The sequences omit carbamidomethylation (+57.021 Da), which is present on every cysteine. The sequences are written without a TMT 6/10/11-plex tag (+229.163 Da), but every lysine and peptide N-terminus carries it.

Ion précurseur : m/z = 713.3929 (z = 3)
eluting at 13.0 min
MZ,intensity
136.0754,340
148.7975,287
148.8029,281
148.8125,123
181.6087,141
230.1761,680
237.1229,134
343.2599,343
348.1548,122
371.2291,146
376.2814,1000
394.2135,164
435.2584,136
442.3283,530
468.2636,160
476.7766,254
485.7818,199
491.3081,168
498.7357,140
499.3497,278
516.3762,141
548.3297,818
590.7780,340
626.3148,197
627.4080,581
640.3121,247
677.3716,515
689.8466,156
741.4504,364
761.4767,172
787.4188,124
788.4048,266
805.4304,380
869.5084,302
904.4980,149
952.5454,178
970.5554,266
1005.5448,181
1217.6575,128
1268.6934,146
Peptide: LVGQNQTYTVQEGDK (almost certain, 99%)
Chemical formula: C87[13C]8H154N22[15N]2O31 | Monoisotopic mass: 2137.1421 Da | From protein: Probable L,D-transpeptidase YnhG (ynhG, P76193) | Protein positions: 35-49 | Taxon: Escherichia coli | Observed mass: 2137.157 Da | Order taken from the database: none
Ions assigned:
376.28: y1+
548.33: y3+
627.41: b4+
442.33: b2+
677.37: y4+
805.43: y5+
741.45: b5+
343.26: b1+
136.08: imm(Y)
869.51: b6+
499.35: b3+
970.56: b7+
788.40: y5-NH3+
1005.54: y7+
952.55: b7-H2O+
491.31: y2+
394.21: y5-H2O++
904.50: y6+
1217.66: b9-NH3+
787.42: y5-H2O+

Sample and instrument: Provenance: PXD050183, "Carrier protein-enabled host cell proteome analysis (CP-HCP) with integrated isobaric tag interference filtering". The sample analysed here came from Escherichia coli. The study tests how a high-abundance recombinant protein (BSA) interferes with quantification of E. coli host cell proteins in TMT-multiplexed carrier-proteome experiments. It compares MS2 and MS3 (SPS with real-time search) acquisition methods and introduces an interference detection channel to flag co-isolation and co-fragmentation. Sample conditions: strain: DH5-alpha; material: cell lysate digest; medium: LB broth. The peptides come from proteins digested with trypsin. Acquisition details: instrument Orbitrap Fusion, fragmentation HCD.